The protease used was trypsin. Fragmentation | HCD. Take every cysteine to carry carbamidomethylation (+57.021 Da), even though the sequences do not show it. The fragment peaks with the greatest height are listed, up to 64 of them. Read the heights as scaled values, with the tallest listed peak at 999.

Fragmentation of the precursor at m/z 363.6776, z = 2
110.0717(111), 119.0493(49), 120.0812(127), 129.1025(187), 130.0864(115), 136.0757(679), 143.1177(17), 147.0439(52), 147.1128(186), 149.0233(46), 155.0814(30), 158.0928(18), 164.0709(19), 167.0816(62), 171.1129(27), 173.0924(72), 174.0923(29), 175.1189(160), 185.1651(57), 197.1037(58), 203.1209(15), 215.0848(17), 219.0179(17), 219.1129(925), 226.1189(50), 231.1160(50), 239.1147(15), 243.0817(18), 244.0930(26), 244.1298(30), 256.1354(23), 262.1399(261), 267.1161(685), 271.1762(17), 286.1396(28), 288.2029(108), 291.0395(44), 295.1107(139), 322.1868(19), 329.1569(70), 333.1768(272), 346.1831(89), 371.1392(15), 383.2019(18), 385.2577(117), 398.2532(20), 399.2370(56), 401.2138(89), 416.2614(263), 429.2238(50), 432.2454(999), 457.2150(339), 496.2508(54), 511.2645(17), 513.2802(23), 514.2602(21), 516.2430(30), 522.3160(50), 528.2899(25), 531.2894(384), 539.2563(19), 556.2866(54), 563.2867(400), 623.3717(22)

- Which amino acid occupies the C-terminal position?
  Lysine (K)

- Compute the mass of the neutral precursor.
  Using (m/z − 1.00728) × 2, the mass is 725.341 Da.

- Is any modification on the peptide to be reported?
  No, none to report.

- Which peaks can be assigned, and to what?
  432.2454 -> y4+, 267.1161 -> a2+, 136.0757 -> Y immonium, 563.2867 -> y5+, 333.1768 -> y3+, 262.1399 -> y2+, 129.1025 -> y1-H2O+, 147.1128 -> y1+, 295.1107 -> b2+, 130.0864 -> y1-NH3+, 231.1160 -> internal MV, 244.1298 -> y2-H2O+, 286.1396 -> internal VAD, 171.1129 -> internal VA, 143.1177 -> internal VA-CO, 203.1209 -> internal MV-CO

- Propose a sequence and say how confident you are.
  YMVADK
Confidence: 99%

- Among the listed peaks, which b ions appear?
  b2.

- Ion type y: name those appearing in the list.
  y1, y2, y3, y4 and y5.